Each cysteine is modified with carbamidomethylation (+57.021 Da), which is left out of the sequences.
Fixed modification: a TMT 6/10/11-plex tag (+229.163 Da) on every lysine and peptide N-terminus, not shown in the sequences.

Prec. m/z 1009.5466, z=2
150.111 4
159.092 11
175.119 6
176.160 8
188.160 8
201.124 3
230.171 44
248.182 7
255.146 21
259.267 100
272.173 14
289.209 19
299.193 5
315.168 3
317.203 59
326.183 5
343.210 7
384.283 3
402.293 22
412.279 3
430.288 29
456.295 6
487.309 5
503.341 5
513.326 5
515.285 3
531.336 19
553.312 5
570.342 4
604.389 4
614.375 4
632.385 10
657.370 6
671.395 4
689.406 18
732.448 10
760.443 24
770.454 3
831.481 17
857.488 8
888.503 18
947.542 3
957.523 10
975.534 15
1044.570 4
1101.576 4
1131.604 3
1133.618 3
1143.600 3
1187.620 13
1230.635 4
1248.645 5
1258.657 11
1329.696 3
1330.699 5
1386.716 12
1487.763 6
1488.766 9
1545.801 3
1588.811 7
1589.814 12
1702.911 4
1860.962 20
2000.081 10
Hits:
  SITTGAAGSWSLSNLAPR: almost certain, 99%
Modifications: only the fixed ones | Elemental formula: C85[13C]4H145N24[15N]O28 | Monoisotopic mass: 2017.0795 Da | Matched intensity: 73% | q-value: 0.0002 | Protein match: Uncharacterized oxidoreductase YkwC (ykwC, O34948) | Protein positions: 206-223 | Species: Bacillus subtilis
Explained peaks:
mz,ion
317.20,b1+
230.17,intact tag
430.29,b2+
760.44,b6+
402.29,a2+
255.15,y2-NH3+
531.34,b3+
289.21,a1+
888.50,b8+
689.41,b5+
831.48,b7+
975.53,b9+
272.17,y2+
1187.62,y11+
1589.81,y16+ M+1
1386.72,y14+
1258.66,y12+
159.09,imm. W
632.39,b4+
732.45,a6+
957.52,b9-H2O+
1488.77,y15+ M+1
857.49,y8+
1588.81,y16+
343.21,y3+
175.12,y1+
657.37,y6+
456.30,y4+
1487.76,y15+
503.34,a3+
553.31,y5-NH3+
513.33,b3-H2O+
1330.70,y13+ M+1
326.18,y3-NH3+
1248.65,b11+
614.38,b4-H2O+
570.34,y5+
1230.64,b11-H2O+
671.40,b5-H2O+
604.39,a4+
1329.70,y13+
315.17,internal LSN
947.54,a9+
1143.60,b10-H2O+
770.45,y7+
412.28,b2-H2O+
201.12,internal SL

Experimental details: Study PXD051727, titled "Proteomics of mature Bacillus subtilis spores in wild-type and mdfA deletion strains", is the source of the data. The sample derives from Bacillus subtilis PY79. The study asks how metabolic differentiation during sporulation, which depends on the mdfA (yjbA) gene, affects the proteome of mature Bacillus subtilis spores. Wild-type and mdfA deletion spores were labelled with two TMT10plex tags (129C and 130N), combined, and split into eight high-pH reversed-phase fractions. Sample conditions: strain: PY79; material: mature spores; extract: high pH reversed-phase peptide fraction; fraction: 8. Enzyme used for proteolysis: trypsin. MS used: Orbitrap Fusion.